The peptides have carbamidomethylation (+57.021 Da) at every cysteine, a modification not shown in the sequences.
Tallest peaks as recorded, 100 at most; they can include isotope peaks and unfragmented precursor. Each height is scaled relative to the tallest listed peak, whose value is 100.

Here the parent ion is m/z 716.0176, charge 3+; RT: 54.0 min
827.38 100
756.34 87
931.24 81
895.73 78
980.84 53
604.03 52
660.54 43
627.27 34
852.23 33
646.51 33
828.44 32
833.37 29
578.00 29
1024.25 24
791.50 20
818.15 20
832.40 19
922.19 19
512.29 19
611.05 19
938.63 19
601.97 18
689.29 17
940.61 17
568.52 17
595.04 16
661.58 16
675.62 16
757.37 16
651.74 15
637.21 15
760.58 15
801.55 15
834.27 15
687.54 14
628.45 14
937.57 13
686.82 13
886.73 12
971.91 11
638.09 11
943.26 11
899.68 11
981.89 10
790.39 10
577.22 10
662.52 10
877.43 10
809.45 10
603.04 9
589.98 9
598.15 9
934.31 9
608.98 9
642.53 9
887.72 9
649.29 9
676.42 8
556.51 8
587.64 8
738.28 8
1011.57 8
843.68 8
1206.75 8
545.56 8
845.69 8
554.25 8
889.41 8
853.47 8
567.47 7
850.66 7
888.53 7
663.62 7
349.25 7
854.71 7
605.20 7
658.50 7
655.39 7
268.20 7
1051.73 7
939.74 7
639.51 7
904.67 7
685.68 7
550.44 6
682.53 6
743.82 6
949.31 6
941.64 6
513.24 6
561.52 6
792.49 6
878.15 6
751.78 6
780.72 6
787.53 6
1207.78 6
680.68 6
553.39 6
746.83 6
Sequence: LSVASSDHPLQALAEDYSSR
Match probability: 99%
Theoretical neutral mass: 2145.0338 Da
Matched intensity: 37%
Precursor neutral mass: 2145.031 Da
Residues whose order the peaks leave open: L1-S6, P9-Q11, S19-R20
Fragment matches: 349.25 [y3] | 512.29 [y4] | 513.24 [y4 iso1] | 568.52 [b11++] | 595.04 [b12-H2O++] | 604.03 [b12++] | 627.27 [y5] | 628.45 [y5 iso1] | 660.54 [b13++] | 675.62 [y12++] | 743.82 [y13++] | 756.34 [y6] | 757.37 [y6 iso1] | 760.58 [b15++] | 801.55 [y14++] | 818.15 [b16++] | 827.38 [y7] | 828.44 [y7 iso1] | 899.68 [b17++] | 940.61 [y8] | 941.64 [y8 iso1] | 943.26 [b18++] | 1011.57 [y9] | 1206.75 [b12] | 1207.78 [b12 iso1]

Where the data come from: Proteins were digested with trypsin. The fragment scans are low resolution (about ±0.5 m/z).